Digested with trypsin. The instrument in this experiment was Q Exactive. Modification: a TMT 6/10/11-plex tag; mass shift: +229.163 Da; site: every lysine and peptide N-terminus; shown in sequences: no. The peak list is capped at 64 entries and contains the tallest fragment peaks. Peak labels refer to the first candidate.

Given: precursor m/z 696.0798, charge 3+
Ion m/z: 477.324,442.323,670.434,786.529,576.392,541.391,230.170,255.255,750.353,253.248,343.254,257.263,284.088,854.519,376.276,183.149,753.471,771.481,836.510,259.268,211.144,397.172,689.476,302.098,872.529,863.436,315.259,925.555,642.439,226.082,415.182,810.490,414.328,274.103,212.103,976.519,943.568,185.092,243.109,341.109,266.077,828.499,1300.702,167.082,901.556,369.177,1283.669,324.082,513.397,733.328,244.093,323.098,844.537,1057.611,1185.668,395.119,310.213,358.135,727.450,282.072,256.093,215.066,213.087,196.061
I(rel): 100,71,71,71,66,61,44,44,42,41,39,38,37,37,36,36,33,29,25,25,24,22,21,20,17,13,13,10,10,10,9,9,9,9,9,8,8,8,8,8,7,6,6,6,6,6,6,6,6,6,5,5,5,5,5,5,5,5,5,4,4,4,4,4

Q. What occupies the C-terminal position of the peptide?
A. That is lysine (K).

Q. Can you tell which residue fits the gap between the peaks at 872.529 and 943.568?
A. Gap 71.039: alanine (A), residue mass 71.037.

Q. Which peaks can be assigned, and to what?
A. 376.276 (y1+), 477.324 (y2+), 576.392 (y3+), 689.476 (y4+), 786.529 (y5+), 901.556 (y6+), 343.254 (b1+), 442.323 (b2+), 541.391 (b3+), 670.434 (b4+), 771.481 (b5+), 872.529 (b6+), 943.568 (b7+), 1057.611 (b8+), 1185.668 (b9+), 1300.702 (b10+), 753.471 (b5-H2O+), 854.519 (b6-H2O+), 925.555 (b7-H2O+), 1283.669 (b10-NH3+), 315.259 (a1+), 414.328 (a2+), 513.397 (a3+), 642.439 (a4+), 844.537 (a6+), 183.149 (int PL-CO), 185.092 (int DP-CO), 211.144 (int PL), 213.087 (int DP), 243.109 (int NQ), 244.093 (int QD), 310.213 (int PLV), 358.135 (int NQD), 230.170 (cleaved tag)

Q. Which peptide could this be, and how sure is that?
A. {"LVVETTANQDPLVTK": 0.99}

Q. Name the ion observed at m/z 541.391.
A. You are looking at b3+ at m/z 541.391, which corresponds to the first 3 residues (LVV), charge 1+.

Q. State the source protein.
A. Superoxide dismutase (KIW84_052142, A0A9D5AH16, Pisum sativum), residues 179 to 193.

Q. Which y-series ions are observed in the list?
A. y1, y2, y3, y4, y5 and y6.

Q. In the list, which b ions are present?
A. b1, b2, b3, b4, b5, b6, b7, b8, b9 and b10.